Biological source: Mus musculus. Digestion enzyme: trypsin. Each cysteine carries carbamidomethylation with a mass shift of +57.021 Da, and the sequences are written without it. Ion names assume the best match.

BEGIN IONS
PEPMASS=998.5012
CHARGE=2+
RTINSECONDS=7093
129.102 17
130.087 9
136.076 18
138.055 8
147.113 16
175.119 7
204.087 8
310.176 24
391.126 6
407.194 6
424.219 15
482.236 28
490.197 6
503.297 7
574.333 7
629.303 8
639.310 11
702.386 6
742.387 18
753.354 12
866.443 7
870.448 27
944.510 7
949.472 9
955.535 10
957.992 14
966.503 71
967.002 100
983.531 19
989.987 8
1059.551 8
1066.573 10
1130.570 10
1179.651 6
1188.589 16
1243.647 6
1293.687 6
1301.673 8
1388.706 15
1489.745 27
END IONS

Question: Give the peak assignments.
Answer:
m/z 147.113: y(1)
m/z 310.176: y(2)
m/z 424.219: y(3)
m/z 639.310: y(5)
m/z 753.354: y(6)
m/z 866.443: y(7)
m/z 482.236: b(4)
m/z 629.303: b(5)
m/z 742.387: b(6)
m/z 870.448: b(7)
m/z 983.531: b(8)
m/z 1130.570: b(9)
m/z 1243.647: b(10)
m/z 129.102: y(1)-H2O
m/z 130.087: y(1)-NH3
m/z 407.194: y(3)-NH3
m/z 949.472: y(8)-CH4SO
m/z 966.503: b(8)-NH3
m/z 1066.573: b(9)-CH4SO
m/z 1179.651: b(10)-CH4SO
m/z 1293.687: b(11)-CH4SO
m/z 955.535: a(8)
m/z 989.987: precursor-NH3²⁺
m/z 136.076: immonium Y

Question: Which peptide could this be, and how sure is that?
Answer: [Gln->pyro-Glu]-QRVDFLQLM[Oxidation]INSQNYK, very strong
Looks chimeric with: SSM[Oxidation]SVTSLEDELQASIQR [z=2] - y(1) 175.119, y(4) 503.297, y(5) 574.333, y(6) 702.386, y(8) 944.510, y(10) 1188.589, y(11) 1301.673, y(12) 1388.706, y(13) 1489.745